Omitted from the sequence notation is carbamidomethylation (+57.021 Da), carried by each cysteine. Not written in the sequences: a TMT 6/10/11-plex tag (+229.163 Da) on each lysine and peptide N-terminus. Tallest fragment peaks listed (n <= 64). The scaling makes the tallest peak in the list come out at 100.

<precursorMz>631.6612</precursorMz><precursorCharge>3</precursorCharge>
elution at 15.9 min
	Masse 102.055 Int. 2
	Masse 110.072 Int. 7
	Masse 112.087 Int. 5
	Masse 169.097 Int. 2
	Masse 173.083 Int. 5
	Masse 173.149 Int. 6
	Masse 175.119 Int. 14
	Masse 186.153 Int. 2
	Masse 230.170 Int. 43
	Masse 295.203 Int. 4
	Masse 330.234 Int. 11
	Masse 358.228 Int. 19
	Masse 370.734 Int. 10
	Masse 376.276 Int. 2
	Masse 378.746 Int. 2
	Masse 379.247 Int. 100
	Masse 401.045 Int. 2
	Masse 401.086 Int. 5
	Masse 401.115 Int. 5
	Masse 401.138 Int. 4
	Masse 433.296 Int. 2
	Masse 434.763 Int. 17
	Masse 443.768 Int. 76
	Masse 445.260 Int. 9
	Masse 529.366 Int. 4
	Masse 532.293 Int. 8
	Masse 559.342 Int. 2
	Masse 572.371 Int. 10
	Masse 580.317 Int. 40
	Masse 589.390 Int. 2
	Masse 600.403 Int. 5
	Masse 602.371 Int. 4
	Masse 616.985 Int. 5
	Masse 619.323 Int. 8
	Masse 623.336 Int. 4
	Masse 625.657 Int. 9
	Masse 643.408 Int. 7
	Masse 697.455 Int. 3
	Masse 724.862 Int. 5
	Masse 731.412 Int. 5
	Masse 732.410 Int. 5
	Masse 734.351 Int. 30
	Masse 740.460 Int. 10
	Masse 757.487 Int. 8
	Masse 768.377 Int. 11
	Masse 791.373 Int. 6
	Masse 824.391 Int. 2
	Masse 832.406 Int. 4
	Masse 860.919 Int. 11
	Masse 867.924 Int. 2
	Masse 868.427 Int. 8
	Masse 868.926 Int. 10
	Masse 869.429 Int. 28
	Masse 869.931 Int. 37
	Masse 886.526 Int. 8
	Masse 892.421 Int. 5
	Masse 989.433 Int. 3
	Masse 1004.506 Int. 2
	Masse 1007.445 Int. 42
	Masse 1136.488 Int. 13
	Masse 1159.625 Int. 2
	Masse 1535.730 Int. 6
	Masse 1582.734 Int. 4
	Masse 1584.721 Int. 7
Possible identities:
1. QSSSDGTDEPAGKR	confident
PTMs: only the fixed ones
Elemental formula: C71[13C]8H131N21[15N]2O30
Monoisotopic mass: 1891.9641 Da
Mass error: -1.2 ppm
Intensity explained: 73%
Bond coverage: 11 of 13
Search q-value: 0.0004
Source protein: ARB2 cotranscriptional regulator A (Arb2a, A0A1W2Q630)
Residues: 214-227
Protein's organism: Rattus norvegicus
Marked peaks:
- y1, 175.119
- y3++, 295.203
- y5, 757.487
- y5++, 379.247
- y6, 886.526
- y6++, 443.768
- y9, 1159.625
- y9++, 580.317
- y12++, 724.862
- y13++, 768.377
- b1, 358.228
- b2, 445.260
- b3, 532.293
- b4, 619.323
- b5, 734.351
- b6, 791.373
- b7, 892.421
- b8, 1007.445
- b9, 1136.488
- y3-NH3, 572.371
- y4-NH3, 643.408
- y5-NH3, 740.460
- y5-NH3++, 370.734
- y6-H2O++, 434.763
- b8-H2O, 989.433
- a1, 330.234
- p-H2O+++, 625.657
- int. PA, 169.097
- E immonium, 102.055
- R-NH3 immonium, 112.087
- intact tag, 230.170

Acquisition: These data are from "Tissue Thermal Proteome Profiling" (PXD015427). The sample derives from Rattus norvegicus. Protease: trypsin. For these measurements the instrument was Q Exactive and fragmentation was done by HCD.